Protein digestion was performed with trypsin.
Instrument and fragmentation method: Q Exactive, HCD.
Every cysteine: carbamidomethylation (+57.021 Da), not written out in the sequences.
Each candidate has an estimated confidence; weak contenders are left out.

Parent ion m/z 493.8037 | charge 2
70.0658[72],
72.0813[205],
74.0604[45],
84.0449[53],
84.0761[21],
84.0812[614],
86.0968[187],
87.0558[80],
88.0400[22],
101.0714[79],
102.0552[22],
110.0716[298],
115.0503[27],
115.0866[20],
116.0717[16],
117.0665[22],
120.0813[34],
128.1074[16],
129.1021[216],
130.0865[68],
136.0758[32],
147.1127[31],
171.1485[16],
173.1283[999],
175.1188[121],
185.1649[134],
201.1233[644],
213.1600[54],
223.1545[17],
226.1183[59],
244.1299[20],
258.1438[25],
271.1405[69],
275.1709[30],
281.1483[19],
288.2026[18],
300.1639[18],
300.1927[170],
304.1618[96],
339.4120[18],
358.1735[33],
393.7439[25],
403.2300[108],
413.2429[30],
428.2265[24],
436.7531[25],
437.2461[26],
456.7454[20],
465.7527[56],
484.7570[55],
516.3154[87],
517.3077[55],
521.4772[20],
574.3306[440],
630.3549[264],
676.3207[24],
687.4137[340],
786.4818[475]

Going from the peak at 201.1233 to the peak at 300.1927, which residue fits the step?
A gap of 99.0694 fits valine (V), residue mass 99.0684.

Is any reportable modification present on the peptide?
Yes, specifically a diglycine remnant of ubiquitin on K6.

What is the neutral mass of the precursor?
With 1.00728 as the proton mass, (m/z − 1.00728) × 2 = 985.593 Da.

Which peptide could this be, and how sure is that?
- TVVIGK[+114.0429]QK - 0.99

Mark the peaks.
ion	m/z
immonium V	72.0813
a1	74.0604
immonium Q-17	84.0449
immonium K-17	84.0812
immonium L/I	86.0968
immonium Q	101.0714
y1-18	129.1021
y1-17	130.0865
y1	147.1127
a2	173.1283
VI-28 internal	185.1649
b2	201.1233
VI internal	213.1600
y2-17	258.1438
y2	275.1709
GK[+114.0429] internal	300.1639
b3	300.1927
y6^2+	393.7439
GK[+114.0429]Q internal	428.2265
y3	517.3077
y4	574.3306
y5	687.4137
y6	786.4818

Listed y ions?
y1, y2, y3, y4, y5 and y6.

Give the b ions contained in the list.
b2 and b3.

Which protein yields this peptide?
Folliculin-interacting protein 2 (Fnip2, Q80TD3), residues 500 to 507.